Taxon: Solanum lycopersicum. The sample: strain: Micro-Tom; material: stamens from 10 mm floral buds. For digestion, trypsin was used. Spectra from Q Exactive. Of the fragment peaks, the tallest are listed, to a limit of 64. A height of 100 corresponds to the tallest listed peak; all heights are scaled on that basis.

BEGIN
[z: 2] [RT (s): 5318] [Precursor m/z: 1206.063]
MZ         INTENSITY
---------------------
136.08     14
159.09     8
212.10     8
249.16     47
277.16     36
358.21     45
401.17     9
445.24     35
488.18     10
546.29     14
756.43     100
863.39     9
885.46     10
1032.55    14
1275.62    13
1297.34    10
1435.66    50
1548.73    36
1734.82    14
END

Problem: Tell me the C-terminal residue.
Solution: Lysine [K].

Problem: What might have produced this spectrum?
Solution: YIVDGEWIC[Carbamidomethyl]NEFEPITSPNK
P(correct): 0.99

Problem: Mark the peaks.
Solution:
136.08	immonium Y
159.09	immonium W
212.10	int. PN
249.16	a2
277.16	b2
358.21	y3
401.17	int. VDGE
445.24	y4
488.18	int. DGEW
546.29	y5
756.43	y7
863.39	b7
885.46	y8
1032.55	y9
1275.62	y11
1435.66	y12
1548.73	y13
1734.82	y14